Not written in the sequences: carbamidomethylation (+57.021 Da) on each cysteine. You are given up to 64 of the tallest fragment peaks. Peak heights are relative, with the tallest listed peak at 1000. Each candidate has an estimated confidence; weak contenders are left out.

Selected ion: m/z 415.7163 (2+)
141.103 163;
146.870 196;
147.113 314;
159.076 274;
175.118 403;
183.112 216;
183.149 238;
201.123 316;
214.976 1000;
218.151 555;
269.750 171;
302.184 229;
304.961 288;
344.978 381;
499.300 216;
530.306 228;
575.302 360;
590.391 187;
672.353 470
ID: GTPLEDAK
Estimated confidence: 99%
Molecular formula: C35H59N9O14 | Theoretical neutral mass: 829.4181 Da | Bonds covered: 4 of 7 | Protein's organism: Mycobacterium tuberculosis | Neutral mass: 829.418 Da | Order not shown by the fragments: G1-T2, L4-D6
Marked peaks:
y1	147.113
b2	159.076
y2-NH3	201.123
y2	218.151
y5	575.302
y6	672.353

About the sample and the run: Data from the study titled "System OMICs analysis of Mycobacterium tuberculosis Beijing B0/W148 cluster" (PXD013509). In terms of species, the sample is from Mycobacterium tuberculosis. Sample details: material: cells; medium: Middlebrook 7H9 with OADC; extract: whole-cell lysate, in-gel trypsin digest. Digestion was done with trypsin. Which instrument? Q Exactive.